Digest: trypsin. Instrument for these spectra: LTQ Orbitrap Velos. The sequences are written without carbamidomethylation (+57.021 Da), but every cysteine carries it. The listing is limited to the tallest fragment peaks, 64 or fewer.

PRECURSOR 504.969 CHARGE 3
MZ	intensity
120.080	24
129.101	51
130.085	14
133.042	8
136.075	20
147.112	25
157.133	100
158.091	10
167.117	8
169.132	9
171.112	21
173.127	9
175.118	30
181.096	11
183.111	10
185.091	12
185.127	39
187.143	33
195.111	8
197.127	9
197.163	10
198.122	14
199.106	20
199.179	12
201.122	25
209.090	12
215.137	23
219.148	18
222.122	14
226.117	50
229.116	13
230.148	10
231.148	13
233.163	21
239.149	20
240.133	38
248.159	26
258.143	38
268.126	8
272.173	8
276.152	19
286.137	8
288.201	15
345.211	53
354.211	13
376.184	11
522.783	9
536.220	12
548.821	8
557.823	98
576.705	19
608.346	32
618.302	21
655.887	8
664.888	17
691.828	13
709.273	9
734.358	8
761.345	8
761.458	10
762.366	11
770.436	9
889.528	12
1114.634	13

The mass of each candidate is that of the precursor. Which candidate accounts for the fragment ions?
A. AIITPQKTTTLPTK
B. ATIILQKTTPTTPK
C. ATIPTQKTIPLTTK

Answer: A (AIITPQKTTTLPTK). Matched b and y ion counts: 9 for A, 4 for B and 2 for C.

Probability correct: 0.99
Ion assignments: 147.112: y1 | 248.159: y2 | 345.211: y3 | 889.528: y8 | 1114.634: y10 | 557.823: y10++ | 608.346: y11++ | 664.888: y12++ | 185.127: b2 | 129.101: y1-H2O | 130.085: y1-NH3 | 230.148: y2-H2O | 548.821: y10-H2O++ | 655.887: y12-H2O++ | 167.117: b2-H2O | 157.133: a2 | 354.211: internal PQK